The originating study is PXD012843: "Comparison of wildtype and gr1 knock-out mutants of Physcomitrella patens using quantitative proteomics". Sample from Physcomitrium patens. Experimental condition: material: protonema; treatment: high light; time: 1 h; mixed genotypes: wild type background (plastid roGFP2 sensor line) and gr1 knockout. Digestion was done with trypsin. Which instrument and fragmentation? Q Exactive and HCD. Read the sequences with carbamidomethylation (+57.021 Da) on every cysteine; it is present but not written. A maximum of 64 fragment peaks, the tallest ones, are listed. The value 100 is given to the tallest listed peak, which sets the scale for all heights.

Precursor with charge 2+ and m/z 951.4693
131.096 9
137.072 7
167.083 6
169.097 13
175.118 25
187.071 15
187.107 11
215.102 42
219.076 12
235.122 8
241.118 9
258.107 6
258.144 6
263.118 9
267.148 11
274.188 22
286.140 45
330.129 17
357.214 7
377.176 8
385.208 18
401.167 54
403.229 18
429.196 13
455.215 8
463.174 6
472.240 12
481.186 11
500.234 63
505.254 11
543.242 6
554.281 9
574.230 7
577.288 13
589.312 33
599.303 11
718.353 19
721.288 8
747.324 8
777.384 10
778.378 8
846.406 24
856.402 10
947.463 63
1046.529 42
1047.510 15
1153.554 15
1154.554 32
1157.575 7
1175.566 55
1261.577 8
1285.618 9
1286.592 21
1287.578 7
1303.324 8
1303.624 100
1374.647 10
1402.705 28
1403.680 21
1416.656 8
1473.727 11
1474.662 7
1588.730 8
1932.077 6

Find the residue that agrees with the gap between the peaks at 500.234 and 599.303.
Measured gap 99.069 versus residue mass 99.068: a match to valine (V).

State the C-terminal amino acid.
R, that is, arginine.

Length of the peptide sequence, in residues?
16 residues in total.

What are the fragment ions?
175.118: y1 | 187.071: int DA | 187.107: a2 | 215.102: b2 | 258.107: int QE | 274.188: y2 | 286.140: int VDA | 330.129: int DVD | 385.208: int VDAV | 401.167: int DVDA | 403.229: y3 | 429.196: b4 | 472.240: a5 | 500.234: b5 | 589.312: y4 | 599.303: b6 | 718.353: y5 | 846.406: y6 | 856.402: b8 | 947.463: y7 | 1046.529: y8 | 1175.566: y9 | 1285.618: y10-H2O | 1286.592: y10-NH3 | 1303.624: y10 | 1402.705: y11 | 1473.727: y12

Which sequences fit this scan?
VDVDAVQEVTQEWEVR, very high, 99%

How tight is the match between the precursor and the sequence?
Error in ppm: +3.9 (calculated m/z 951.4656).